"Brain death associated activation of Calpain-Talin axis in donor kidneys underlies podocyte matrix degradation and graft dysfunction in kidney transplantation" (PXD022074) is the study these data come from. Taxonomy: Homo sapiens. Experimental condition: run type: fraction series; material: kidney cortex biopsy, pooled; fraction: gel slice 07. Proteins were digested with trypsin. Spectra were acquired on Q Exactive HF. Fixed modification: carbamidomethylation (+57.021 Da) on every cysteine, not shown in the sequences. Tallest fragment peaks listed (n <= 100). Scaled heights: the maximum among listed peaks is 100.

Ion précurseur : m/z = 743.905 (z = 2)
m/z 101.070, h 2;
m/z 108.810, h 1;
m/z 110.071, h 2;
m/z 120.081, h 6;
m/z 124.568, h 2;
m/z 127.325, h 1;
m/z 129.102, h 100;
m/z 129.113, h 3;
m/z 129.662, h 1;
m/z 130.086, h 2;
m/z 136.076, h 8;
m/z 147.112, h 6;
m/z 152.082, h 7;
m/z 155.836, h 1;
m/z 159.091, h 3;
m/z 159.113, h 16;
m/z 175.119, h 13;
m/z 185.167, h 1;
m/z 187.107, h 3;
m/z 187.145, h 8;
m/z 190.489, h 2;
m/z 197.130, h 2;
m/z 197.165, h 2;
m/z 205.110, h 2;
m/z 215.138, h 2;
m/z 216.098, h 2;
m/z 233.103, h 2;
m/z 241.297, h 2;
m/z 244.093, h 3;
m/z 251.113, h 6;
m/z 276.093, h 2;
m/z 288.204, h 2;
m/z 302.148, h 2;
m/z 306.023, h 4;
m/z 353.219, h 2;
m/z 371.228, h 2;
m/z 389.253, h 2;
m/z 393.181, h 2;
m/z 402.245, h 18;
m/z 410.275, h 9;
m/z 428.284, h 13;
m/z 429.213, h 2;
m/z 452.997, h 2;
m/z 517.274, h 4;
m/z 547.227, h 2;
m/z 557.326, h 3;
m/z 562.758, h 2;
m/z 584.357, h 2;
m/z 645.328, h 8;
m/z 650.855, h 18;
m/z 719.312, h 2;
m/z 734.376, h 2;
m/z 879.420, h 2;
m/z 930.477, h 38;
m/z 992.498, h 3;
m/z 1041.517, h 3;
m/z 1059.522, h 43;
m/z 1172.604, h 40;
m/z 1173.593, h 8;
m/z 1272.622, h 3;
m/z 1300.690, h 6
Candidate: SVKLEWVQDNIR (prob. 0.99)
Chemical formula: C66H107N19O20
Explained intensity: 55%
Bond coverage: 9 of 11
Source protein: Pre-mRNA-processing factor 6 (PRPF6, O94906)
Location: 681-692
Organism: Homo sapiens
Precursor neutral mass: 1485.795 Da
Stretches of unproven order: S1-V2, W6-V7
Assigned peaks:
Imm-Q	101.07
Imm-R	129.11
Imm-W	159.09
a2	159.11
y1	175.12
b2	187.11
internal QD-CO	216.10
internal QD	244.09
y2	288.20
internal KLE-H2O	353.22
internal KLE	371.23
y3	402.25
b4-H2O	410.28
b4	428.28
internal LEW	429.21
y4	517.27
b5	557.33
y5	645.33
y10++	650.86
y7	930.48
y8-H2O	1041.52
y8	1059.52
y9	1172.60
y10	1300.69